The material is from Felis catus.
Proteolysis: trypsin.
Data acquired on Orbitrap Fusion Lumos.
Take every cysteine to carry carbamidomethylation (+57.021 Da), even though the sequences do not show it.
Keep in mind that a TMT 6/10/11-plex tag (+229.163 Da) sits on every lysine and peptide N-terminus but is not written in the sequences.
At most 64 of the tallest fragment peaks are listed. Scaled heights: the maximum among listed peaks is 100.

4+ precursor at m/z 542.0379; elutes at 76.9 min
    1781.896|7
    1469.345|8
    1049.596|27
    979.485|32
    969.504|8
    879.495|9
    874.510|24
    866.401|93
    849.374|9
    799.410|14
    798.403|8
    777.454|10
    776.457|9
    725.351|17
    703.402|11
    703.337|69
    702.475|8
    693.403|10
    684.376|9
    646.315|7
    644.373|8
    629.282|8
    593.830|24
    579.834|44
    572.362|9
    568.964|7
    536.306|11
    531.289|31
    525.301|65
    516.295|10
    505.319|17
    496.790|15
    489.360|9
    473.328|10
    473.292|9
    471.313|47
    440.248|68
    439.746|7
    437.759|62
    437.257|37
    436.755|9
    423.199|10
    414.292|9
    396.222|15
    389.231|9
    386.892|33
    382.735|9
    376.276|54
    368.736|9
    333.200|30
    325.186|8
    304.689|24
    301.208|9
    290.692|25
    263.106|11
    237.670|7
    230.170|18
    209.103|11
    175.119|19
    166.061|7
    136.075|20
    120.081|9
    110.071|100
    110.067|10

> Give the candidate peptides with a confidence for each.
ALGHGVDLGHIYGDNLER (near certain, 99%)

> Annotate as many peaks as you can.
110.071 (immonium H) | 136.075 (immonium Y) | 175.119 (y1) | 230.170 (cleaved tag) | 301.208 (b1) | 304.689 (b4++) | 333.200 (b5++) | 382.735 (b6++) | 396.222 (b10+++) | 414.292 (b2) | 423.199 (internal DLGH) | 440.248 (b7++) | 471.313 (b3) | 496.790 (b8++) | 516.295 (b9-H2O++) | 525.301 (b9++) | 531.289 (y4) | 593.830 (b10++) | 646.315 (y5) | 703.337 (y6) | 849.374 (y7-NH3) | 866.401 (y7) | 879.495 (b7) | 979.485 (y8) | 1049.596 (b9)

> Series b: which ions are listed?
b1, b2, b3, b4, b5, b6, b7, b8, b9 and b10.